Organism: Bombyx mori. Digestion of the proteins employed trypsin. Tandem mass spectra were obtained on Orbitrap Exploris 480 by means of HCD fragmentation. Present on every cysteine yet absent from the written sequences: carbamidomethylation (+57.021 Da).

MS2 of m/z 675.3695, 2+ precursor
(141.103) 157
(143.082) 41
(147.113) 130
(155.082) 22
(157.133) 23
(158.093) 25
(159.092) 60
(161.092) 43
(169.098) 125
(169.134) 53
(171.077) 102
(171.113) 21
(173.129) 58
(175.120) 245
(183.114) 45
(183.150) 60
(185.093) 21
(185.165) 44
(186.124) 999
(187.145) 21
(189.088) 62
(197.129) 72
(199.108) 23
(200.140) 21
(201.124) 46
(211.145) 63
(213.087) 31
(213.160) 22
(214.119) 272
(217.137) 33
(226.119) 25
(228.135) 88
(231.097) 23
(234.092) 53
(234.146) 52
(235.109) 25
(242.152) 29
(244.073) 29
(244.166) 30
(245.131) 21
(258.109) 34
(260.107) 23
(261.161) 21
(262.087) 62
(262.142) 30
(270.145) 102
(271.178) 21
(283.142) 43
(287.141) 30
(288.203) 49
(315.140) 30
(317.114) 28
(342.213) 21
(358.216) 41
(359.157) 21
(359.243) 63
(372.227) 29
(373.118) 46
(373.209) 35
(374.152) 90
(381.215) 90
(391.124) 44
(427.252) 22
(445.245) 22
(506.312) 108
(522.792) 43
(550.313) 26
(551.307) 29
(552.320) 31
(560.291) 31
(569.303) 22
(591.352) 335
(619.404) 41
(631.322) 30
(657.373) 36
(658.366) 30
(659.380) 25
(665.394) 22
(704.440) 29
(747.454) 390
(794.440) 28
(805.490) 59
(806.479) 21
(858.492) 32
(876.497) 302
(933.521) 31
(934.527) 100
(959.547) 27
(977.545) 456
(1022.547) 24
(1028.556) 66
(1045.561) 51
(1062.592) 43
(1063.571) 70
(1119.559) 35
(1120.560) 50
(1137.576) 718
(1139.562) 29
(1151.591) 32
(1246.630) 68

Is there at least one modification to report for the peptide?
The answer is no.

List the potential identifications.
STVQETIPIFSK
Reliability: 0.99
Other possibilities: none close

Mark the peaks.
147.11  y1
161.09  a2
171.08  b2-H2O
189.09  b2
234.15  y2
270.15  b3-H2O
381.22  y3
522.79  y9-H2O^2
591.35  y5
704.44  y6
805.49  y7
934.53  y8
1045.56  y9-NH3
1062.59  y9
Likely also present: NVCTEAGLFAIR, charge 2, m/z 675.85; its peaks: y1 175.12, b2 214.12, y2 288.20, y3 359.24, b3 374.15, y4 506.31, y7 747.45, y8 876.50, y9 977.55, y10 1137.58